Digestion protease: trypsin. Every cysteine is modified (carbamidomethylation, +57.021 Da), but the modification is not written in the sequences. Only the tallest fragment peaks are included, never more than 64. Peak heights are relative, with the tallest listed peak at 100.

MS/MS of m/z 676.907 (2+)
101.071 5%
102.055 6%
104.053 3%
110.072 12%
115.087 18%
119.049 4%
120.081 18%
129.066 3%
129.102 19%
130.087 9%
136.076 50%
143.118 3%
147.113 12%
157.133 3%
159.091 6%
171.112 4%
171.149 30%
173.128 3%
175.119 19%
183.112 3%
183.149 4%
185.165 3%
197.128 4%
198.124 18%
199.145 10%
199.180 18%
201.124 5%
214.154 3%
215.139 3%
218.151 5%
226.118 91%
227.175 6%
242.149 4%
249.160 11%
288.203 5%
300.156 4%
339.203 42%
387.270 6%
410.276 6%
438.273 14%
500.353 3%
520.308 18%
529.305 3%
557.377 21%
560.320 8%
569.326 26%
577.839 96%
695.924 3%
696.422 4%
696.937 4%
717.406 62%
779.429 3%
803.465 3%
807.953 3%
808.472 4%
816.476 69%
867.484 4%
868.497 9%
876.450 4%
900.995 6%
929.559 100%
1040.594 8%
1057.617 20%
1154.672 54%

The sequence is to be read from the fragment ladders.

Precursor m/z 676.907 at 2+ works out to 1351.799 Da neutral mass.

y ladder as read from the C-terminus, with water plus a proton (19.018) as the base:
y1 175.119: +156.101 = R
y2 288.203: +113.084 = L/I
y3 387.270: +99.067 = V
y4 500.353: +113.083 = L/I
y5 557.377: +57.024 = G
y6 717.406: +160.029 = C(+57.02)
y7 816.476: +99.070 = V
y8 929.559: +113.083 = L/I
y9 1057.617: +128.058 = Q
y10 1154.672: +97.055 = P
MH+ minus the last y ion: 198.13 = tentatively V + V

Sequence with mass gaps: (198.13 Da)PQLVCGLVLR. L = Leu or Ile.

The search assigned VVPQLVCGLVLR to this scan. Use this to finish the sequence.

VV accounts for the 198.13 gap (calc. 198.137).
Peptide mass: 1351.801 Da (calculated).

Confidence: near certain, 99%
Fragment annotation:
175.119: y1
288.203: y2
387.270: y3
500.353: y4
557.377: y5
717.406: y6
816.476: y7
929.559: y8
1057.617: y9
1154.672: y10
577.839: y10 2+
199.145: b2
1040.594: y9-NH3
569.326: y10-NH3 2+
520.308: b5-NH3
171.149: a2
143.118: int(GL-CO)
171.112: int(GL)
197.128: int(VP)
198.124: int(PQ-CO)
214.154: int(QL-CO)
226.118: int(PQ)
242.149: int(QL)
339.203: int(PQL)
438.273: int(VPQL)
101.071: immonium Q